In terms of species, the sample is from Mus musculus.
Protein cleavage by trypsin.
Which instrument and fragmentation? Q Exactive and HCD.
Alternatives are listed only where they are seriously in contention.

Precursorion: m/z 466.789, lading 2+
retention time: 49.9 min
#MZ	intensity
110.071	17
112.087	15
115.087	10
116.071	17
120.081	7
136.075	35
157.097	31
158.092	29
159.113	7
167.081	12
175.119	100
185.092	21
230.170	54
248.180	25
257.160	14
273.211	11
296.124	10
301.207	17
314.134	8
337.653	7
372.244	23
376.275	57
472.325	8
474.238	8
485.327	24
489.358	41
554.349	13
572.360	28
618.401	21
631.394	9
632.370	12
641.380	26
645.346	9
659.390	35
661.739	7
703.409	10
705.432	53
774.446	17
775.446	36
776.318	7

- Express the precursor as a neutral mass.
  931.563 Da. Working: subtract the proton mass 1.00728 from the m/z, then multiply by 2.

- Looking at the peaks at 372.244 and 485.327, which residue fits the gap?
  It works out to 113.083, which fits leucine or isoleucine (L/I) (residue mass 113.084).

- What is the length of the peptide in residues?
  It contains 7 residues.

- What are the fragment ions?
  y1 175.119 | y6 632.370 | b1 301.207 | b2 372.244 | b3 485.327 | b4 572.360 | b5 659.390 | y1-NH3 158.092 | y2-NH3 257.160 | b4-H2O 554.349 | b5-H2O 641.380 | a1 273.211 | a5 631.394 | immonium R-NH3 112.087 | cleaved tag 230.170

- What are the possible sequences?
  [+229.1629]-AALSSVR
ID confidence: 99%

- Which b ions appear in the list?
  b1, b2, b3, b4 and b5.

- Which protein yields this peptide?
  Zinc finger CCCH domain-containing protein 11A (Zc3h11a, Q6NZF1), residues 558 to 564.

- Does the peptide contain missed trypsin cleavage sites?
  No site was missed.

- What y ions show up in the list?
  y1 and y6.